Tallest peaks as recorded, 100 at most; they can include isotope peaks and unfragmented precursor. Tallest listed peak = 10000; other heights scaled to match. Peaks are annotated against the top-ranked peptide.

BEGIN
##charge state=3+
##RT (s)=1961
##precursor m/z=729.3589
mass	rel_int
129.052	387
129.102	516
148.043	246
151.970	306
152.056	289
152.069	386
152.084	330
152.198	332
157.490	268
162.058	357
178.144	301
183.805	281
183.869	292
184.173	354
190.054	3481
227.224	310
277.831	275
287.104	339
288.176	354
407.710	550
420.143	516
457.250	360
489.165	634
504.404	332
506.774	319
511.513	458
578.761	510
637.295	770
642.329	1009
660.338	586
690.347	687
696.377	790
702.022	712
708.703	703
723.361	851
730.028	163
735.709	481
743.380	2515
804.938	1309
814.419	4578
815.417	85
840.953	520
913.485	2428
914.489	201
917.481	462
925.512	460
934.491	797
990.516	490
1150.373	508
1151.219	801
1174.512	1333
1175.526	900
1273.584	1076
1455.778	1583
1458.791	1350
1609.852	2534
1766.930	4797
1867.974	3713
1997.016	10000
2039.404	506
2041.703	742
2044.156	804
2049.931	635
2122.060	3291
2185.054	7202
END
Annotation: y(6) 642.33, y(7) 743.38, y(8) 814.42, y(8)(2+) 407.71, y(9) 913.49, y(9)(2+) 457.25, y(10)(2+) 506.77, y(16)(2+) 804.94, y(18) 1766.93, y(19) 1867.97, y(19)(2+) 934.49, y(20) 1997.02, b(1) 190.05, b(3) 420.14, b(11) 1174.51, b(12) 1273.58, b(12)(2+) 637.30, b(4)-18 489.17, b(11)-18(2+) 578.76, a(1) 162.06, p-18(3+) 723.36, y(8) 13C 815.42, y(9) 13C 914.49, b(11) 13C 1175.53
Top candidate: [+42.0106]-M[+15.9949]ETSAPRAGSQVVATTARHSA
Probability correct: 90%
Alternative assignments: -
Modified residues: acetylation on the N-terminus and oxidation on M1 | Calculated mass: 2185.0546 Da | Precursor error: +0.1 ppm | Backbone bonds with an ion: 9 of 20 | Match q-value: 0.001 | Source protein: FUN14 domain-containing protein 2 (FUNDC2, Q9BWH2) | Residues: 1-21 | Species: Homo sapiens

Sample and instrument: Material from Homo sapiens was analysed. Conditions of this sample: strain: SU-DIPG35; material: cultured cells; health: diffuse intrinsic pontine glioma; medium: tumor stem medium; extract: HLA-A2 peptide pull-down (BB7.2); method: Q Exactive Plus, nanoLC-MS/MS DDA. Undigested sample; no protease applied.